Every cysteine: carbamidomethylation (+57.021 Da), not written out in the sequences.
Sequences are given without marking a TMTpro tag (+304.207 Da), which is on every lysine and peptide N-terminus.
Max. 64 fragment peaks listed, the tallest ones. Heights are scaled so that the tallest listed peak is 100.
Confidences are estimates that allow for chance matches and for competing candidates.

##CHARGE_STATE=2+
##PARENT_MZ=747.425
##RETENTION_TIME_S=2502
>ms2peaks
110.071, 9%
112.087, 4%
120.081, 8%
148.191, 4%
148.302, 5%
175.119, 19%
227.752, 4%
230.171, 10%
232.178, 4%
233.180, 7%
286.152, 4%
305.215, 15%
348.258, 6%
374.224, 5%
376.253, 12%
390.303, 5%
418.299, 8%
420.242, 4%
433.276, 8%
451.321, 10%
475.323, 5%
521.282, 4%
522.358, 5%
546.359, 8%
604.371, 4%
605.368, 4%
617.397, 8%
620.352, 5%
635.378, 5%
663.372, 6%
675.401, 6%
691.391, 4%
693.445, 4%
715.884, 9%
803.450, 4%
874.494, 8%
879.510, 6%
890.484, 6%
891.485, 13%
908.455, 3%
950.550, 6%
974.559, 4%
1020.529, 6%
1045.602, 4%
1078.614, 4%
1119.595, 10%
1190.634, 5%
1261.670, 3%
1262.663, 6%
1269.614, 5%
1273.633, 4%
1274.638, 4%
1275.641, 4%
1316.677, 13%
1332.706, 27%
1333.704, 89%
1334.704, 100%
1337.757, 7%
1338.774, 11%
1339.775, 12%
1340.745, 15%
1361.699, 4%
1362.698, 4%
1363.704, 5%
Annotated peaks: 175.12 y1; 521.28 y4; 620.35 y5; 890.48 y8; 376.25 b1; 475.32 b2; 604.37 b3; 675.40 b4; 874.49 b6; 286.15 y2-17; 348.26 a1; 112.09 immonium R-17; 120.08 immonium F; 305.22 whole tag
ID: AVEAAQVAFQR
Posterior probability: 85%
Calculated monoisotopic mass: 1492.8323 Da; Bonds covered: 7 of 10; Protein match: Retinaldehyde dehydrogenase 3 (ALDH1A3, P47895); Position in protein: 74-84; Observed mass: 1492.835 Da

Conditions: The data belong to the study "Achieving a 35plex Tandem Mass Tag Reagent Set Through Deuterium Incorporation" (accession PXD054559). Biological source: Homo sapiens. Experimental condition: material: cells. The sample was digested using trypsin. Spectra were acquired by HCD fragmentation.